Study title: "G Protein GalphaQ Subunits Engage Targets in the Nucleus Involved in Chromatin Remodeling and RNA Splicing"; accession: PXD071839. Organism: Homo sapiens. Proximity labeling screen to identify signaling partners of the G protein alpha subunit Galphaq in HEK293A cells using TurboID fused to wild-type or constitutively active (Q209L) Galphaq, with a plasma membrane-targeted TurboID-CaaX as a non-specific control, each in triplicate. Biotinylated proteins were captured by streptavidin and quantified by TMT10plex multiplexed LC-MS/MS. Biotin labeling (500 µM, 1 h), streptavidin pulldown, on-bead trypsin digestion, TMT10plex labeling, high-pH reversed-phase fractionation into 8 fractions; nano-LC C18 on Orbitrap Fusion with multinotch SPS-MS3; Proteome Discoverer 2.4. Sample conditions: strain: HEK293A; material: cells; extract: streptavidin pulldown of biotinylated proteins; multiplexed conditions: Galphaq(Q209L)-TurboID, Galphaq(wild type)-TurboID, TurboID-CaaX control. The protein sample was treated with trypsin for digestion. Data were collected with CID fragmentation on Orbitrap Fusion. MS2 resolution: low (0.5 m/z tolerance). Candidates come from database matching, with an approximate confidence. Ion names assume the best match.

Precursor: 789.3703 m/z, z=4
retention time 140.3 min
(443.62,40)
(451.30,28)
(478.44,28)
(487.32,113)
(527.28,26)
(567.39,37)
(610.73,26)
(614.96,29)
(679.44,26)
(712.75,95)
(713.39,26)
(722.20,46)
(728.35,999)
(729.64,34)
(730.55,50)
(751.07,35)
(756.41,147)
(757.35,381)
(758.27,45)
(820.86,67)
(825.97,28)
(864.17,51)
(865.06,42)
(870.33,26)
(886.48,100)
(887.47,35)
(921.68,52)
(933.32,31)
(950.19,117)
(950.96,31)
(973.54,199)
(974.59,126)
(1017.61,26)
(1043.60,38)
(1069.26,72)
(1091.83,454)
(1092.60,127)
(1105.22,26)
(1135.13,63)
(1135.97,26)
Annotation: 950.19 (y17²⁺), 1091.83 (y19²⁺), 728.35 (y19³⁺), 1135.13 (y20²⁺), 757.35 (y20³⁺), 567.39 (b2), 730.55 (b3), 886.48 (b5), 973.54 (b6), 487.32 (b6²⁺), 887.47 (b5+i), 974.59 (b6+i)
Interpretation: [TMTpro]-MMYGVSPWGDSPIDFEDSAHVPC[Carbamidomethyl]PR
Confidence: fairly high, 90%
Modified residues: a TMTpro tag on the N-terminus and carbamidomethylation on C23 | Chemical formula: C133[13C]7H205N33[15N]2O42S3 | Calculated mass: 3153.4319 Da | Precursor mass error: +6.4 ppm | Matched intensity: 68% | Backbone bonds with an ion: 5 of 24 | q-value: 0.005 | Order taken from the database: M1-M2, G4-V5, P7-W8, G9-R25